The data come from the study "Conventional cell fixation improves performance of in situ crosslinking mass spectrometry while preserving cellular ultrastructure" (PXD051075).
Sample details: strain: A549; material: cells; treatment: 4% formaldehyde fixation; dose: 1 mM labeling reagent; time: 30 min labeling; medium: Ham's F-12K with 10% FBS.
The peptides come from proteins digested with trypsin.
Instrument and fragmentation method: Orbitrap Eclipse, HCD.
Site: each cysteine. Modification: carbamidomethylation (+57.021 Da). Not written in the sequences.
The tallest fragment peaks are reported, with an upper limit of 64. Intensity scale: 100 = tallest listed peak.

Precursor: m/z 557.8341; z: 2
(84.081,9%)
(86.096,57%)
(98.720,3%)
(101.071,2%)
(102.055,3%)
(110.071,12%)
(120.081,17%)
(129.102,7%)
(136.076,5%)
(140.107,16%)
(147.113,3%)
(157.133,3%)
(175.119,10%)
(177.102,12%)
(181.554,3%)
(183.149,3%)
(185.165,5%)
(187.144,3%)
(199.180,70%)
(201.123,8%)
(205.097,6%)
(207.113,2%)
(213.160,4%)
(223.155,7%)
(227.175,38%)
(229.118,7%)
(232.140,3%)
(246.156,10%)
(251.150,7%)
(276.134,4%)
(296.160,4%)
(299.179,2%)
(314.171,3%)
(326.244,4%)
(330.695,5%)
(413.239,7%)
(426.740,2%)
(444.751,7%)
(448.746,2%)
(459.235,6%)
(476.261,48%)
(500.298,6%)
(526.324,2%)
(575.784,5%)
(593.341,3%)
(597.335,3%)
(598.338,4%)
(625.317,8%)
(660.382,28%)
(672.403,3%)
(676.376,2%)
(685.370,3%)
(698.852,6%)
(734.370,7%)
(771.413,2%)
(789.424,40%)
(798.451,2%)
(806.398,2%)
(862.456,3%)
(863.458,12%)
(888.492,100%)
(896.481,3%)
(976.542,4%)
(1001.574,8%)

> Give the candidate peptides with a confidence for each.
IIVEK(+56.03)PFGR (confidence 0.90)

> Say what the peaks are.
- 175.119: y1 +R
- 232.140: y2 +G
- 476.261: y4 +PF
- 660.382: y5 +K(+56.03)
- 330.695: y5²⁺
- 789.424: y6 +E
- 888.492: y7 +V
- 444.751: y7²⁺
- 1001.574: y8 +I
- 227.175: b2 +II
- 326.244: b3 +V
- 459.235: y4-NH3
- 771.413: y6-H2O
- 199.180: a2
- 177.102: int FG-CO
- 185.165: int IV-CO
- 201.123: int VE-CO
- 205.097: int FG
- 213.160: int IV
- 229.118: int VE
- 296.160: int EK(+56.03)-H2O
- 314.171: int EK(+56.03)
- 413.239: int VEK(+56.03)
- 526.324: int IVEK(+56.03)
- 86.096: L/I immonium
- 102.055: E immonium
- 120.081: F immonium

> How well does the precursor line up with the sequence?
Since the calculated m/z is 557.8346, the error works out to -0.9 ppm.

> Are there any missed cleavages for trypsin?
Count: 0.

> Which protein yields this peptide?
Glucose-6-phosphate 1-dehydrogenase (G6PD, P11413, Homo sapiens), residues 167 to 175.

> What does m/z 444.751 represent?
Peak m/z 444.751 -> y7²⁺: the last 7 residues (VEKPFGR), charge 2+.